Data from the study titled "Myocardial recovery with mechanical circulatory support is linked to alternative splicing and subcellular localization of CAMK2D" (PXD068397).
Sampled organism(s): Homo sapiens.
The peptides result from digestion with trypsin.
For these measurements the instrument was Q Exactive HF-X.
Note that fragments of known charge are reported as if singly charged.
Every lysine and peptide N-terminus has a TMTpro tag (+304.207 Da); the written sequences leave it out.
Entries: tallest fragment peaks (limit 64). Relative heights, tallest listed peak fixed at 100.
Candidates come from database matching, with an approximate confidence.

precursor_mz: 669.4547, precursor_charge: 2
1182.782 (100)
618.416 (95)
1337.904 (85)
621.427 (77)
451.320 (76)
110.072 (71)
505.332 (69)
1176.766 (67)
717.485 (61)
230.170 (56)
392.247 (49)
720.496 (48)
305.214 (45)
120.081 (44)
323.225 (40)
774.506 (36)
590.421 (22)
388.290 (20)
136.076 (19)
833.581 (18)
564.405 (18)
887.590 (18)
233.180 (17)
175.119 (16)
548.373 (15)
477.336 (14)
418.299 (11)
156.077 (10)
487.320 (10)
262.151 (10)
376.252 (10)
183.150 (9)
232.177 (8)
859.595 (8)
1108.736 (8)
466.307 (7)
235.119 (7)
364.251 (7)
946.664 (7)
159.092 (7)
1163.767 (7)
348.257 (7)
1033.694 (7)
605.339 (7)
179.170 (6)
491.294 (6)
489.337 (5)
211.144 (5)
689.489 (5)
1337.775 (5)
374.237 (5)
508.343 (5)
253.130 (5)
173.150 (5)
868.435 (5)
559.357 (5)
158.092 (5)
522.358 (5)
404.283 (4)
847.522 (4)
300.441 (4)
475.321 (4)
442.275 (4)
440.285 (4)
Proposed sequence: SLIVGLK
Posterior probability: 0.98
Runners-up: none
Modified residues: only the fixed ones
Molecular formula: C50[13C]14H114N10[15N]4O15
Calculated monoisotopic mass: 1336.8939 Da
Mass error: +0.7 ppm
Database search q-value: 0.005
Protein: Protein-glutamine gamma-glutamyltransferase 2 (TGM2, P21980)
Position in protein: 419-425
Taxon: Homo sapiens
Neutral mass: 1336.895 Da
Order not shown by the fragments: none
Peak assignments: 451.32 (y1) | 564.41 (y2) | 621.43 (y3) | 720.50 (y4) | 833.58 (y5) | 946.66 (y6) | 392.25 (b1) | 505.33 (b2) | 618.42 (b3) | 717.49 (b4) | 774.51 (b5) | 887.59 (b6) | 487.32 (b2-H2O) | 364.25 (a1) | 477.34 (a2) | 590.42 (a3) | 689.49 (a4) | 859.60 (a6) | 1337.90 (parent) | 305.21 (whole tag)